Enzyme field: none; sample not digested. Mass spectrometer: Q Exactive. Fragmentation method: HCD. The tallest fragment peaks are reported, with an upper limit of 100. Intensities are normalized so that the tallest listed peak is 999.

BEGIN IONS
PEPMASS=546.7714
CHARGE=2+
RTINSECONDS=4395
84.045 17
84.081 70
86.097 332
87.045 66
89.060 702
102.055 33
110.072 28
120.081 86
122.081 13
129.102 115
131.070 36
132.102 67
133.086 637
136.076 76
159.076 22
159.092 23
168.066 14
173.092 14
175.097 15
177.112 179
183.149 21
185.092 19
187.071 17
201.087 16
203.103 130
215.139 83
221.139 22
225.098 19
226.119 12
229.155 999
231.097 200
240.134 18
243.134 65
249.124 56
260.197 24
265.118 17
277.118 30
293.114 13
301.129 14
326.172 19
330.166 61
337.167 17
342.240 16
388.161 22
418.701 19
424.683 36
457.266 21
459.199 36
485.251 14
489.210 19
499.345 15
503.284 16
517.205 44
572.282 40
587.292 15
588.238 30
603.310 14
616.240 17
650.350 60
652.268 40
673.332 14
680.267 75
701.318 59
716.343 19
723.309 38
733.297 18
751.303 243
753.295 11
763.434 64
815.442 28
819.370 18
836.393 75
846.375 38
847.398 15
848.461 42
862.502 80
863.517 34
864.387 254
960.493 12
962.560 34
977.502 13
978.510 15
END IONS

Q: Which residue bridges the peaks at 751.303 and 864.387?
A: gap=113.084; residue=leucine or isoleucine (L/I); residue mass=113.084

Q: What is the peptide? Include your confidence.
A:
  YESHYALPL | 99%

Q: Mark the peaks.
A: 132.10 [y(1) +L] | 229.16 [y(2) +P] | 342.24 [y(3) +L] | 293.11 [b(2) +YE] | 517.21 [b(4) +SH] | 680.27 [b(5) +Y] | 751.30 [b(6) +A] | 864.39 [b(7) +L] | 733.30 [b(6)-H2O] | 846.38 [b(7)-H2O] | 265.12 [a(2)] | 489.21 [a(4)] | 652.27 [a(5)] | 723.31 [a(6)] | 836.39 [a(7)] | 388.16 [SHY internal] | 459.20 [SHYA internal] | 485.25 [HYAL internal] | 84.05 [E-H2O immonium] | 86.10 [L/I immonium] | 102.06 [E immonium] | 110.07 [H immonium] | 136.08 [Y immonium]

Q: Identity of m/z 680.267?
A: The ion observed at m/z 680.267 is b(5). It represents the first 5 residues (YESHY), charge 1+.

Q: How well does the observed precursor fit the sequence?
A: A theoretical m/z of 546.7717 puts the error at -0.5 ppm.

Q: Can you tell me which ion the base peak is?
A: The ion observed at m/z 229.155 is y(2). It represents the last 2 residues (PL), charge 1+.

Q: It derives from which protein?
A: Small ribosomal subunit protein eS8 (RPS8, P62241), residues 113 to 121.